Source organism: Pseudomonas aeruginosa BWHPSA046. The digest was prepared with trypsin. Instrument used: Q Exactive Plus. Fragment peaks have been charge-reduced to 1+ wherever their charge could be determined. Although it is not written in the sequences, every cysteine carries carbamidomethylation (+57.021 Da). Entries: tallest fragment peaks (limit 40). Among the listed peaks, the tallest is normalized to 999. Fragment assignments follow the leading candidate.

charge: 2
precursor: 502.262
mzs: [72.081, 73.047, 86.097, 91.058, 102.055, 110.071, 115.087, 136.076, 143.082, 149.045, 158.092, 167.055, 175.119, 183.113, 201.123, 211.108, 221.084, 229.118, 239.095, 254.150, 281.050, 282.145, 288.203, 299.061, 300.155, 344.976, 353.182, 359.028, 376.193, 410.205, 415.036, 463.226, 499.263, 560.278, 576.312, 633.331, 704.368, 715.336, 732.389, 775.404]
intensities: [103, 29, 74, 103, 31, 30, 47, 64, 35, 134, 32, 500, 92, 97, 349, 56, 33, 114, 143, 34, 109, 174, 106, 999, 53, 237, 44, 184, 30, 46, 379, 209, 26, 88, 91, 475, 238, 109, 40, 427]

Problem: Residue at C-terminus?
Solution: R (arginine).

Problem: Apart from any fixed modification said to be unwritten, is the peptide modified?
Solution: No, none.

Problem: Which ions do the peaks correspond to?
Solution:
72.08 → imm V
86.10 → imm L/I
102.06 → a1
115.09 → internal AA-CO
143.08 → internal AA
158.09 → y1-NH3
175.12 → y1
201.12 → a2
211.11 → b2-H2O
229.12 → b2
282.15 → b3-H2O
300.16 → b3
353.18 → b4-H2O
376.19 → y3
410.21 → b5-H2O
463.23 → y4
576.31 → y5
633.33 → y6
704.37 → y7
775.40 → y8

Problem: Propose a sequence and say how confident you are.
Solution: EVAAGLSNSR, near certain

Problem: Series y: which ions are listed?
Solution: y1, y3, y4, y5, y6, y7 and y8.

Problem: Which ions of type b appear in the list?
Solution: b2 and b3.

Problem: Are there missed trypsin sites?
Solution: It has none.

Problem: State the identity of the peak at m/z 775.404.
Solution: For m/z 775.404, the assignment is y8: the last 8 residues (AAGLSNSR), charge 1+.